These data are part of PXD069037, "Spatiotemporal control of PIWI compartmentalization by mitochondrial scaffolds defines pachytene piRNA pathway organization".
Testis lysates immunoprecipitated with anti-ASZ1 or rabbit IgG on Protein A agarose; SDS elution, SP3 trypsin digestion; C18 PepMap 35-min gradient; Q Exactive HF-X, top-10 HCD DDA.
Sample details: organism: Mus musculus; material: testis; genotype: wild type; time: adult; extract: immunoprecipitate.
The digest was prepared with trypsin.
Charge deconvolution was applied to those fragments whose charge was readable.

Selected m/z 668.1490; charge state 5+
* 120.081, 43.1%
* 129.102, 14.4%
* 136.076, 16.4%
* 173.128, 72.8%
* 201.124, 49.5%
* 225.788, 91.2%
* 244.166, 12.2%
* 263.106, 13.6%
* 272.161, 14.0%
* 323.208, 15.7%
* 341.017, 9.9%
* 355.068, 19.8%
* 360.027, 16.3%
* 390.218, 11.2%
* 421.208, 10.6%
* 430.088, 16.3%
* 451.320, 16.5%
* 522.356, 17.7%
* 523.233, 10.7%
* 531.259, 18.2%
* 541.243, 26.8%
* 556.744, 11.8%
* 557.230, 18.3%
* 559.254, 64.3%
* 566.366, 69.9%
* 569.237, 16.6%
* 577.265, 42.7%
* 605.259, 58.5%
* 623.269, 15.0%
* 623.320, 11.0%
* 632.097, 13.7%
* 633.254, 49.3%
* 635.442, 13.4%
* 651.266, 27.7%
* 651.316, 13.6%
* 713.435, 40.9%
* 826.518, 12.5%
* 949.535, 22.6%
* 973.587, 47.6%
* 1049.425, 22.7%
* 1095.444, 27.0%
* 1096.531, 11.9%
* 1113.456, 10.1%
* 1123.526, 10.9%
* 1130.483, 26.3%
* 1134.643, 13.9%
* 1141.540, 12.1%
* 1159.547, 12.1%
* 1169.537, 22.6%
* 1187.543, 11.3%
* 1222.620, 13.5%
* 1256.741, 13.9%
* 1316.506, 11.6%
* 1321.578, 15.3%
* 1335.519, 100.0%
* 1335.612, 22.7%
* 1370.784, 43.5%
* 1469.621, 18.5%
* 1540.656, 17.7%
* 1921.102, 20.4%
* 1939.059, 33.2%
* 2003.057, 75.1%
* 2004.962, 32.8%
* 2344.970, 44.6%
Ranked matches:
- TVAPSTC(+57.02)SKPMC(+57.02)PPPELLGGPSVFIFPPKPK	fairly confident, 90%
Cleavages seen: 9 of 30
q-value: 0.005
Stretches of unproven order: T1-V2, P4-L18, P21-V23, P27-K29, P30-K31
Fragment assignments:
* 120.081, 43.1% <Imm-F>
* 129.102, 14.4% <y1-H2O>
* 136.076, 16.4% <?>
* 173.128, 72.8% <a2>
* 201.124, 49.5% <b2>
* 225.788, 91.2% <?>
* 244.166, 12.2% <y2>
* 263.106, 13.6% <?>
* 272.161, 14.0% <b3>
* 323.208, 15.7% <int PPK>
* 341.017, 9.9% <?>
* 355.068, 19.8% <?>
* 360.027, 16.3% <?>
* 390.218, 11.2% <?>
* 421.208, 10.6% <int PPPE>
* 430.088, 16.3% <?>
* 451.320, 16.5% <?>
* 522.356, 17.7% <?>
* 523.233, 10.7% <?>
* 531.259, 18.2% <?>
* 541.243, 26.8% <?>
* 556.744, 11.8% <?>
* 557.230, 18.3% <?>
* 559.254, 64.3% <?>
* 566.366, 69.9% <y5>
* 569.237, 16.6% <?>
* 577.265, 42.7% <?>
* 605.259, 58.5% <?>
* 623.269, 15.0% <?>
* 623.320, 11.0% <?>
* 632.097, 13.7% <?>
* 633.254, 49.3% <?>
* 635.442, 13.4% <?>
* 651.266, 27.7% <?>
* 651.316, 13.6% <?>
* 713.435, 40.9% <y6>
* 826.518, 12.5% <y7>
* 949.535, 22.6% <?>
* 973.587, 47.6% <y8>
* 1049.425, 22.7% <?>
* 1095.444, 27.0% <?>
* 1096.531, 11.9% <?>
* 1113.456, 10.1% <?>
* 1123.526, 10.9% <?>
* 1130.483, 26.3% <?>
* 1134.643, 13.9% <?>
* 1141.540, 12.1% <?>
* 1159.547, 12.1% <?>
* 1169.537, 22.6% <?>
* 1187.543, 11.3% <?>
* 1222.620, 13.5% <?>
* 1256.741, 13.9% <y11>
* 1316.506, 11.6% <?>
* 1321.578, 15.3% <?>
* 1335.519, 100.0% <?>
* 1335.612, 22.7% <?>
* 1370.784, 43.5% <y13>
* 1469.621, 18.5% <?>
* 1540.656, 17.7% <?>
* 1921.102, 20.4% <?>
* 1939.059, 33.2% <?>
* 2003.057, 75.1% <?>
* 2004.962, 32.8% <?>
* 2344.970, 44.6% <?>